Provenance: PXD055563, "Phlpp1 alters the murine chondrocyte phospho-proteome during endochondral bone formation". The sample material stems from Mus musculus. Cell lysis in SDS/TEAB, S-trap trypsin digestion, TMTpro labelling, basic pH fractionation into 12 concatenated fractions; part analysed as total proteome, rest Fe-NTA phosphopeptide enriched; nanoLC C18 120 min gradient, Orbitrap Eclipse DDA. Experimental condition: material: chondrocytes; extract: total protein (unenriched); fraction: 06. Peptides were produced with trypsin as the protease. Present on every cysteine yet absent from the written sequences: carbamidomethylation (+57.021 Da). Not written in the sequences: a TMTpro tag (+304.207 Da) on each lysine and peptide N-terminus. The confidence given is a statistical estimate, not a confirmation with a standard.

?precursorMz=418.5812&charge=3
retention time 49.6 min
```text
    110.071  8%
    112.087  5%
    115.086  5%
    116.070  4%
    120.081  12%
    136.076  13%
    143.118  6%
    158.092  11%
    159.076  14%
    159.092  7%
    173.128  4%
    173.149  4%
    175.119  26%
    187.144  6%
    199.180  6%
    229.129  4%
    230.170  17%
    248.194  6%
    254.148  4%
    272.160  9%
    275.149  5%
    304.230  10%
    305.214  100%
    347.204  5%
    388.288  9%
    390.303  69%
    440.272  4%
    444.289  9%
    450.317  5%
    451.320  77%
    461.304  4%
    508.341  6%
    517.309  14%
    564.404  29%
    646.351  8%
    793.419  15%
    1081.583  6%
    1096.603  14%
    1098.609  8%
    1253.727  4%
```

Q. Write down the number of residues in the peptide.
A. 8 residues long.

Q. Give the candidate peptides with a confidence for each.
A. RFEGLTAR
Match probability: 99%
Other possibilities: none

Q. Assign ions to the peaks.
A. 112.087 -> Imm-R-NH3 | 120.081 -> Imm-F | 158.092 -> y1-NH3 | 175.119 -> y1 | 229.129 -> y2-NH3 | 305.214 -> intact tag | 347.204 -> y3 | 517.309 -> y5 | 646.351 -> y6 | 793.419 -> y7 | 1253.727 -> p

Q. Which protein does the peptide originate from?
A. Serine/threonine-protein kinase 38 (Stk38, Q91VJ4), residues 447 to 454.

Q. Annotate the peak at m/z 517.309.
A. m/z 517.309 = y5; the last 5 residues (GLTAR), charge 1+.

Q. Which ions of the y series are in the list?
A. y1, y3, y5, y6 and y7.